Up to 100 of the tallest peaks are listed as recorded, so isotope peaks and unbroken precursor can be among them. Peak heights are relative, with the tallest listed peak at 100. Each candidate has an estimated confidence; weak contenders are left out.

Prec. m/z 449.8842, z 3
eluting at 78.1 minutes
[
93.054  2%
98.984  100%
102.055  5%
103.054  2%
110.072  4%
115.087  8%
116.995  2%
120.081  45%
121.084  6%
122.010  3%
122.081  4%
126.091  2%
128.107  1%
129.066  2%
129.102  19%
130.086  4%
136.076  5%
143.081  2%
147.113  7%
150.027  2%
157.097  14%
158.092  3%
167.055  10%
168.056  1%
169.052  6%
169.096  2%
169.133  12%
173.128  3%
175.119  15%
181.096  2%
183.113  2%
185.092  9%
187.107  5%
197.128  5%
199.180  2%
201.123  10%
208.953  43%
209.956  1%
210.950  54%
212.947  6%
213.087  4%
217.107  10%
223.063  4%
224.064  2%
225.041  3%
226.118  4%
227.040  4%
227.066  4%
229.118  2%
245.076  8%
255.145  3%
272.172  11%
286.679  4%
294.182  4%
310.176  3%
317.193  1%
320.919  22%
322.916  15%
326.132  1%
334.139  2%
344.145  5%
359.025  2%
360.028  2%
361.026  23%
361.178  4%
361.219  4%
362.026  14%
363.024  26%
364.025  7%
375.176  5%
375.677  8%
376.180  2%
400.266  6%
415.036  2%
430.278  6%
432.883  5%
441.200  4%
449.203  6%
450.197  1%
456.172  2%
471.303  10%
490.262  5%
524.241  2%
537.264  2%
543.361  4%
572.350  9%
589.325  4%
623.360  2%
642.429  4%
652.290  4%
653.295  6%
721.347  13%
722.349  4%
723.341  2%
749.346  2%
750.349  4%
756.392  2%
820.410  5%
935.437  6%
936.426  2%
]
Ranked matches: {"SPVEDVC[+45.9877]TAKPR": "99%"}
PTMs: methylthio (MMTS) blocking on C7; Molecular formula: C55H94N16O19S2; Calculated mass: 1346.6323 Da; Mass error: -1.1 ppm; Explained intensity: 16%; Backbone bonds with an ion: 9 of 11; Protein match: Antithrombin-III (SERPINC1, P41361); Residues: 35-46
Fragment ions:
175.119 → y_1
157.097 → a_2
721.347 → y_6
272.172 → y_2
471.303 → y_4
185.092 → b_2
572.350 → y_5
400.266 → y_3
935.437 → y_8
820.410 → y_7
102.055 → immonium E
722.349 → y_6 iso1
361.178 → y_6^2+
286.679 → y_5^2+
255.145 → y_2-NH3
158.092 → y_1-NH3

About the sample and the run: The sample derives from Homo sapiens. Experimental condition: material: nuclear extract of leukemia cells; treatment: anti-BRD4 pull-down; extract: BRD4 immunopurification, on-bead digest. enzyme=trypsin. Acquired on Q Exactive with HCD.